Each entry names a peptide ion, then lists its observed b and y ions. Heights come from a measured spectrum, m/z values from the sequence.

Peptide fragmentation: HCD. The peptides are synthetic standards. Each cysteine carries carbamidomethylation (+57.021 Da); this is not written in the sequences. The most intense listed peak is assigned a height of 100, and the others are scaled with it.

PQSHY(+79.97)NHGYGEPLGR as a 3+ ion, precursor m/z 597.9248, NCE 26
• 175.119 <4> "y1"
• 221.642 <1> "y4^2"
• 226.119 <31> "b2"
• 313.151 <7> "b3"
• 442.277 <38> "y4"
• 472.674 <34> "b7^2"
• 493.246 <12> "y9^2"
• 501.185 <46> "b8^2"
• 550.268 <3> "y10^2"
• 582.717 <36> "b9^2"
• 611.227 <7> "b10^2"
• 628.341 <38> "y6"
• 671.782 <15> "y11^2"
• 675.749 <36> "b11^2"
• 693.239 <3> "b5"
• 740.312 <18> "y12^2"
• 780.817 <3> "b13^2"
• 783.828 <100> "y13^2"
• 791.405 <23> "y7"
• 807.282 <5> "b6"
• 809.328 <3> "b14^2"
• 847.857 <7> "y14^2"
• 848.426 <41> "y8"
• 944.341 <1> "b7"
• 985.485 <2> "y9"

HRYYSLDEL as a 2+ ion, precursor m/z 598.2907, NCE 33
• 132.102 <16> "y1"
• 261.145 <2> "y2"
• 294.167 <13> "b2"
• 310.651 <6> "b4^2"
• 354.167 <22> "b5^2"
• 376.171 <2> "y3"
• 410.709 <9> "b6^2"
• 457.231 <4> "b3"
• 468.222 <100> "b7^2"
• 532.743 <16> "b8^2"
• 620.294 <11> "b4"
• 707.326 <21> "b5"
• 820.410 <15> "b6"
• 935.437 <53> "b7"
• 1058.515 <2> "y8"
• 1064.480 <12> "b8"

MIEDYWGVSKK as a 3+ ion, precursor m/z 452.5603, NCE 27
• 147.113 <11> "y1"
• 231.158 <4> "y4^2"
• 245.132 <21> "b2"
• 259.668 <9> "y5^2"
• 275.208 <7> "y2"
• 352.708 <5> "y6^2"
• 362.240 <30> "y3"
• 374.174 <2> "b3"
• 434.240 <20> "y7^2"
• 461.308 <12> "y4"
• 489.201 <13> "b4"
• 491.753 <13> "y8^2"
• 518.330 <100> "y5"
• 556.275 <65> "y9^2"
• 612.817 <63> "y10^2"
• 652.265 <5> "b5"
• 704.409 <31> "y6"
• 867.472 <16> "y7"
• 982.499 <24> "y8"
• 1111.542 <8> "y9"

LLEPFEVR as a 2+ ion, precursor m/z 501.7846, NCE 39
• 175.119 <24> "y1"
• 227.175 <33> "b2"
• 274.187 <47> "y2"
• 324.179 <11> "y5^2"
• 356.218 <1> "b3"
• 403.230 <12> "y3"
• 445.243 <2> "y7^2"
• 550.298 <22> "y4"
• 647.351 <100> "y5"
• 776.394 <27> "y6"
• 889.478 <8> "y7"

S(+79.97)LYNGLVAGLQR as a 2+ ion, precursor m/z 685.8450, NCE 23
• 175.119 <10> "y1"
• 281.090 <13> "b2"
• 303.178 <16> "y2"
• 416.262 <7> "y3"
• 444.153 <34> "b3"
• 473.283 <56> "y4"
• 544.320 <100> "y5"
• 545.804 <28> "y10^2"
• 558.196 <9> "b4"
• 602.346 <4> "y11^2"
• 615.217 <8> "b5"
• 643.389 <85> "y6"
• 728.302 <5> "b6"
• 756.473 <20> "y7"
• 813.494 <56> "y8"
• 827.370 <5> "b7"
• 898.407 <2> "b8"
• 927.537 <81> "y9"
• 1068.513 <2> "b10"
• 1090.600 <14> "y10"

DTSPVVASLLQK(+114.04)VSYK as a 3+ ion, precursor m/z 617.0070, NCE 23
• 147.113 <2> "y1"
• 217.082 <20> "b2"
• 304.114 <4> "b3"
• 310.176 <2> "y2"
• 397.208 <6> "y3"
• 433.740 <1> "y6^2"
• 490.282 <2> "y7^2"
• 496.277 <3> "y4"
• 590.340 <4> "y9^2"
• 625.859 <4> "y10^2"
• 675.393 <7> "y11^2"
• 724.927 <6> "y12^2"
• 738.414 <4> "y5"
• 773.454 <100> "y13^2"
• 816.970 <85> "y14^2"
• 866.473 <7> "y6"
• 867.493 <3> "y15^2"
• 979.557 <3> "y7"
• 1179.673 <2> "y9"
• 1250.710 <2> "y10"

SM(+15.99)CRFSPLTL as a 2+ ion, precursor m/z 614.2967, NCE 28
• 132.102 <14> "y1"
• 233.150 <81> "y2"
• 235.075 <5> "b2"
• 393.157 <13> "b6^2"
• 441.683 <34> "b7^2"
• 443.286 <12> "y4"
• 498.225 <23> "b8^2"
• 548.749 <46> "b9^2"
• 551.206 <3> "b4"
• 698.275 <8> "b5"
• 785.307 <73> "b6"
• 993.519 <10> "y8"
• 995.444 <100> "b8"
• 1096.491 <16> "b9"

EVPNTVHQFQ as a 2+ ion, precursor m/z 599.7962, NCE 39
• 147.076 <100> "y1"
• 229.118 <19> "b2"
• 294.145 <36> "y2"
• 389.198 <1> "b7^2"
• 422.203 <13> "y3"
• 453.227 <3> "b8^2"
• 485.741 <8> "y8^2"
• 541.262 <7> "b5"
• 559.262 <71> "y4"
• 658.331 <8> "y5"
• 759.378 <12> "y6"
• 873.421 <18> "y7"
• 970.474 <12> "y8"

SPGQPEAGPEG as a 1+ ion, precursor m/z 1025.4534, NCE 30
• 185.092 <2> "b2"
• 242.114 <1> "b3"
• 302.135 <17> "y3"
• 359.156 <10> "y4"
• 370.172 <28> "b4"
• 430.193 <13> "y5"
• 467.225 <2> "b5"
• 559.236 <1> "y6"
• 596.267 <13> "b6"
• 656.289 <100> "y7"
• 667.305 <17> "b7"
• 724.326 <11> "b8"
• 784.347 <2> "y8"
• 841.369 <2> "y9"
• 938.421 <4> "y10"
• 950.421 <4> "b10"

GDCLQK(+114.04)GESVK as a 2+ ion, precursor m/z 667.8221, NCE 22
• 147.113 <24> "y1"
• 246.181 <10> "y2"
• 333.086 <52> "b3"
• 333.213 <31> "y3"
• 446.170 <23> "b4"
• 462.256 <9> "y4"
• 501.783 <3> "y8^2"
• 519.277 <73> "y5"
• 574.229 <24> "b5"
• 581.798 <100> "y9^2"
• 639.311 <30> "y10^2"
• 761.415 <58> "y6"
• 816.367 <46> "b6"
• 873.388 <6> "b7"
• 889.474 <59> "y7"
• 1002.558 <23> "y8"
• 1089.463 <5> "b9"
• 1188.531 <29> "b10"

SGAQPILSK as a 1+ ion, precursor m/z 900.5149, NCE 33
• 145.061 <5> "b2"
• 147.113 <5> "y1"
• 216.098 <23> "b3"
• 234.145 <14> "y2"
• 344.156 <45> "b4"
• 347.229 <39> "y3"
• 441.209 <21> "b5"
• 554.293 <24> "b6"
• 557.366 <100> "y5"
• 667.377 <16> "b7"
• 754.409 <6> "b8"
• 756.461 <3> "y7"